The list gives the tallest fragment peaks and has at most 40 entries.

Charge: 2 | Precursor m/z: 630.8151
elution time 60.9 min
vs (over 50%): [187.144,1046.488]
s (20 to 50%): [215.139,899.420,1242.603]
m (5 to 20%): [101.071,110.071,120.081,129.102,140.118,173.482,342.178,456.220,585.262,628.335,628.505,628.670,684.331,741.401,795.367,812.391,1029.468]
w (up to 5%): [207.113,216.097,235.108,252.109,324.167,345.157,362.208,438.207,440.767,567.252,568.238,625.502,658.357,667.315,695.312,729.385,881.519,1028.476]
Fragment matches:
101.071	immonium Q
110.071	immonium H
120.081	immonium F
187.144	a(2)+
207.113	internal-FS-CO
215.139	b(2)+
216.097	internal-SQ
235.108	internal-FS
252.109	internal-NH
324.167	y(3)-H2O+
342.178	y(3)+
362.208	b(3)+
438.207	y(4)-H2O+
456.220	y(4)+
567.252	y(5)-H2O+
568.238	y(5)-NH3+
585.262	y(5)+
658.357	b(6)-H2O+
684.331	y(6)+
795.367	y(7)-NH3+
812.391	y(7)+
899.420	y(8)+
1028.476	y(9)-H2O+
1029.468	y(9)-NH3+
1046.488	y(9)+
Putative IDs:
1. TLFSQVENHSV: secure, 99%
Elemental formula: C55H85N15O19
Precursor mass error: +0.8 ppm
Intensity explained: 78%
Backbone bonds with an ion: 7 of 10
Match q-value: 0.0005
Source protein: Neuropeptide Y receptor type 1 (NPY1R, P25929)
Species: Homo sapiens
Neutral mass: 1259.616 Da

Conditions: Species sampled: Homo sapiens. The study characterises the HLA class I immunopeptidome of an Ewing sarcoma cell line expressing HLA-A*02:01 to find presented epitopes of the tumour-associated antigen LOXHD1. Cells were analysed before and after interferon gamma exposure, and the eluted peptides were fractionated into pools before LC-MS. Recorded for this sample: run type: fraction series; strain: SK-N-MC expressing HLA-A*02:01; material: cells; health: Ewing sarcoma; treatment: untreated; extract: HLA class I peptides (bb7.2 immunoprecipitation); fraction: 2. No protease was used to prepare these peptides. Measured on Orbitrap Fusion.